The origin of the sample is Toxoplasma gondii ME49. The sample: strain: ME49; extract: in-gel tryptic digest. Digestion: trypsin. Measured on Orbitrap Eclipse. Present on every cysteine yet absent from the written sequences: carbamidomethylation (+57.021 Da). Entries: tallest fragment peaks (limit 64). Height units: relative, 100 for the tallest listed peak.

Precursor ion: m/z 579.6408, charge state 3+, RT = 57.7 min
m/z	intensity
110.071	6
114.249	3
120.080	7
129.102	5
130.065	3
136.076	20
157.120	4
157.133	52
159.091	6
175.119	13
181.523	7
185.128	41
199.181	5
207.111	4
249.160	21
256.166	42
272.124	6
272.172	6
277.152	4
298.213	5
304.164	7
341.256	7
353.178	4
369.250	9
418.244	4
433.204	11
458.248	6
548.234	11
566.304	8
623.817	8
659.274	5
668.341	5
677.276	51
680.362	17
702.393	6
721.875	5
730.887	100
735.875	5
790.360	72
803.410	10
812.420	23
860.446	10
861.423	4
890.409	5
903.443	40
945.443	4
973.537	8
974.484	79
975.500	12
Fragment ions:
175.12 y1+ +R
418.24 y4+ +GVS
975.50 y9+
566.30 y10++ +R
623.82 y11++ +D
680.36 y12++ +L
730.89 y13++ +T
812.42 y14++ +Y
277.15 b2+ +LY
860.45 y8-H2O+
861.42 y8-NH3+
721.88 y13-H2O++
803.41 y14-H2O++
249.16 a2+
120.08 imm F
136.08 imm Y
Candidates:
- LYTLDRPNAFQGVSR (confidence 99%)
Formula: C77H121N23O23
Calculated monoisotopic mass: 1735.9006 Da
Intensity explained: 34%
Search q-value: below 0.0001
Taxon: Toxoplasma gondii
Precursor neutral mass: 1735.901 Da